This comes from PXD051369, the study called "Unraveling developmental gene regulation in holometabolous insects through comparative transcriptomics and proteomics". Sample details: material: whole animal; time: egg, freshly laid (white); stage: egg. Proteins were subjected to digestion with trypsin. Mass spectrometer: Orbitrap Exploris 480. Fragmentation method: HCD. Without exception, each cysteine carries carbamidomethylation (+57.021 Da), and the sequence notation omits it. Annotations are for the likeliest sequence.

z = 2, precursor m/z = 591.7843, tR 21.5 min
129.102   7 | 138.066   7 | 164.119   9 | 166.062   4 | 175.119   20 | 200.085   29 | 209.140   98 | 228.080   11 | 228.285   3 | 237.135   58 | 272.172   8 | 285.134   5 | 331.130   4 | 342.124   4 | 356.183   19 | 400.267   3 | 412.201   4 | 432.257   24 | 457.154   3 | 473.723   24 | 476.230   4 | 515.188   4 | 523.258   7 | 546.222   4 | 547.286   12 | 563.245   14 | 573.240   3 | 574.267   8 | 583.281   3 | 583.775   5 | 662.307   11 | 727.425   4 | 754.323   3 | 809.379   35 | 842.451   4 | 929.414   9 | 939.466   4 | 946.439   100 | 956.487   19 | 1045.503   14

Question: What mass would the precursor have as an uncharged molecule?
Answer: 1181.554 Da, i.e. (m/z − 1.00728) × 2.

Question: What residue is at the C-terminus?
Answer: Arginine, symbol R.

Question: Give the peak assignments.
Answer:
175.119: y1 +R
432.257: y3 +KE
547.286: y4 +D
662.307: y5 +D
809.379: y6 +F
946.439: y7 +H
473.723: y7²⁺
1045.503: y8 +V
523.258: y8²⁺
237.135: b2 +HV
929.414: y7-NH3
356.183: b3-H2O
209.140: a2
285.134: int(HF)
515.188: int(HFDD)

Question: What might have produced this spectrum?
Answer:
1. HVHFDDKER: 0.99

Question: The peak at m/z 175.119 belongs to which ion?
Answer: m/z 175.119 is y1: the last residue (R), charge 1+.

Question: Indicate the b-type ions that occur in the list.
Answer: b2.

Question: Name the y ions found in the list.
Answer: y1, y3, y4, y5, y6, y7 and y8.

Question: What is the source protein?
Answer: Apolipophorins (A0A8R2AHC4), residues 3088 to 3096 (not unique: other genes encoding it, 2).